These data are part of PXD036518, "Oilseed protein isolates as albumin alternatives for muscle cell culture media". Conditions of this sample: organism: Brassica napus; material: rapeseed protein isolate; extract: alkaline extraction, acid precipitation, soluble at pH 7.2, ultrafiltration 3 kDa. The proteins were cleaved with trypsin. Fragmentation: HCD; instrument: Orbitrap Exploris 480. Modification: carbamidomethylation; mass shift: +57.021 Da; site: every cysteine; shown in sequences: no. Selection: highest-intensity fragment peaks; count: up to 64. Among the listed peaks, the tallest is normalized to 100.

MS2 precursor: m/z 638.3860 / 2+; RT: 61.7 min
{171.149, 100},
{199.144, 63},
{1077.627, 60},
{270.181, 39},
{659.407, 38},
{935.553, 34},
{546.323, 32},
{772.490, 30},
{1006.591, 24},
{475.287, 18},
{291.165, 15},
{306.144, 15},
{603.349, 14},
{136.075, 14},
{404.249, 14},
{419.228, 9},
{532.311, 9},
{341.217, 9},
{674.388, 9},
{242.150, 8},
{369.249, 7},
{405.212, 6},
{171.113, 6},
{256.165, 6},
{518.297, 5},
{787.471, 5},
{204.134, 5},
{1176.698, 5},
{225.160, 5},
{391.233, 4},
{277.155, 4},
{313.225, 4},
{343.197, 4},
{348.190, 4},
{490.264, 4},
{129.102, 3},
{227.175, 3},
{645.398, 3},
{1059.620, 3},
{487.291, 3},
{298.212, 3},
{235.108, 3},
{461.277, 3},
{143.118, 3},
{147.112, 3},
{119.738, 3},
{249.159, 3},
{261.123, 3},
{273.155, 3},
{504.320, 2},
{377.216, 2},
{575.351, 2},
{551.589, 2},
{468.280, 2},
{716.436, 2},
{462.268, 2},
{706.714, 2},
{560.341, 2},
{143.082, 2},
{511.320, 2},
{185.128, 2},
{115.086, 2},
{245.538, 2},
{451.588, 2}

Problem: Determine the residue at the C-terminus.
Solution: Lysine [K].

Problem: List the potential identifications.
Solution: VVAAYLLAALSGK
Estimated probability: 99%
Other contenders: none close

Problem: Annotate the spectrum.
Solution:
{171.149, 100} a2,
{199.144, 63} b2,
{1077.627, 60} y11,
{270.181, 39} b3,
{659.407, 38} y7,
{935.553, 34} y9,
{546.323, 32} y6,
{772.490, 30} y8,
{1006.591, 24} y10,
{475.287, 18} y5,
{291.165, 15} y3,
{306.144, 15} int. AAY,
{603.349, 14} unknown,
{136.075, 14} Imm-Y,
{404.249, 14} y4,
{419.228, 9} int. AAYL,
{532.311, 9} unknown,
{341.217, 9} b4,
{674.388, 9} unknown,
{242.150, 8} int. VAA,
{369.249, 7} int. LLAA,
{405.212, 6} int. VAAY,
{171.113, 6} int. VA,
{256.165, 6} int. LAA,
{518.297, 5} unknown,
{787.471, 5} unknown,
{204.134, 5} y2,
{1176.698, 5} y12,
{225.160, 5} unknown,
{391.233, 4} unknown,
{277.155, 4} int. YL,
{313.225, 4} a4,
{343.197, 4} int. AALS,
{348.190, 4} int. AYL,
{490.264, 4} unknown,
{129.102, 3} y1-H2O,
{227.175, 3} int. LL,
{645.398, 3} unknown,
{1059.620, 3} y11-H2O,
{487.291, 3} unknown,
{298.212, 3} int. LLA,
{235.108, 3} int. AY,
{461.277, 3} int. AYLL,
{143.118, 3} int. VA-CO,
{147.112, 3} y1,
{119.738, 3} unknown,
{249.159, 3} int. YL-CO,
{261.123, 3} unknown,
{273.155, 3} y3-H2O,
{504.320, 2} unknown,
{377.216, 2} unknown,
{575.351, 2} unknown,
{551.589, 2} unknown,
{468.280, 2} y9^2,
{716.436, 2} unknown,
{462.268, 2} unknown,
{706.714, 2} unknown,
{560.341, 2} unknown,
{143.082, 2} int. AA,
{511.320, 2} unknown,
{185.128, 2} int. LA,
{115.086, 2} int. AA-CO,
{245.538, 2} unknown,
{451.588, 2} unknown

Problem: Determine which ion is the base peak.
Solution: The peak at m/z 171.149 is assigned to a2, which represents the first 2 residues (VV), charge 1+, minus CO.

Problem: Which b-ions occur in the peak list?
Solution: b2, b3 and b4.

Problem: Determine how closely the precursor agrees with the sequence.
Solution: The error is -1.9 ppm relative to the theoretical m/z of 638.3872.